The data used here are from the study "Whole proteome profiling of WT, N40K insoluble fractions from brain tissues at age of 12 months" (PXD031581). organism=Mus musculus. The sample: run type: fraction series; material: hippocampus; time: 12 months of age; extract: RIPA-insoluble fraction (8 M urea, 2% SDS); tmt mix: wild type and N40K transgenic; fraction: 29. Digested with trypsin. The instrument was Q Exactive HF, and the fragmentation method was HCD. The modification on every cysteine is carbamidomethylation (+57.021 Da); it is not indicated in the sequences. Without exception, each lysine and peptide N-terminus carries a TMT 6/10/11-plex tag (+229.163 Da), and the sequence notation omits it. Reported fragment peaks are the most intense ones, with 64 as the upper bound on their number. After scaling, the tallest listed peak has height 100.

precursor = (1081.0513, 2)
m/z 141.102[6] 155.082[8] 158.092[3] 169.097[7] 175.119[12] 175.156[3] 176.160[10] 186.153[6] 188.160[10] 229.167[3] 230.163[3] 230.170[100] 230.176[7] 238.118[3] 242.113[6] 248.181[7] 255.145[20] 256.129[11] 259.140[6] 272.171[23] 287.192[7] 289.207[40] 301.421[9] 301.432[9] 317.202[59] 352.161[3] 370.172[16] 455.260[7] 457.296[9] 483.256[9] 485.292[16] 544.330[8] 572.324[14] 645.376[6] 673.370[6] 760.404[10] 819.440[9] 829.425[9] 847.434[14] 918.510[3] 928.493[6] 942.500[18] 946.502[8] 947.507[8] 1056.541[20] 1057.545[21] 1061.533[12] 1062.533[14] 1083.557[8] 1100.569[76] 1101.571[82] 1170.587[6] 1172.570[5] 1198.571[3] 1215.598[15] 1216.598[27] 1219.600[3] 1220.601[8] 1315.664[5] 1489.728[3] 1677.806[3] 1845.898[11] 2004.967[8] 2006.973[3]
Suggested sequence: SPASTSSVN(+0.98)GTPGSQLSTPR
Probability correct: 99%
Mods: deamidation on N9
Formula: C86[13C]4H150N25[15N]O35
Explained intensity: 75%
From protein: Serine/threonine-protein kinase DCLK1 (Dclk1, Q9JLM8)
Organism: Mus musculus
Neutral mass: 2160.088 Da
Order taken from the database: P2-A3, G10-T11, P12-T18
Annotation: cleaved tag = 230.170, y11+ M+1 = 1101.571, y11+ = 1100.569, b1+ = 317.202, a1+ = 289.207, y2+ = 272.171, y2-NH3+ = 255.145, y9+ = 942.500, b3+ = 485.292, int. PGSQ = 370.172, y12+ = 1215.598, b4+ = 572.324, b9+ M+1 = 1062.533, b7+ = 847.434, b9+ = 1061.533, y1+ = 175.119, int. PAS = 256.129, b6+ = 760.404, b7-H2O+ = 829.425, a3+ = 457.296, a7+ = 819.440, int. PGSQL = 483.256, b8+ M+1 = 947.507, b8+ = 946.502, int. PG = 155.082, a4+ = 544.330, int. PA = 169.097, b5+ = 673.370, int. PGS = 242.113, int. PA-CO = 141.102, b8-H2O+ = 928.493, a5+ = 645.376, y12-NH3+ = 1198.571, int. PAS-H2O = 238.118, a8+ = 918.510, y1-NH3+ = 158.092, b11+ = 1219.600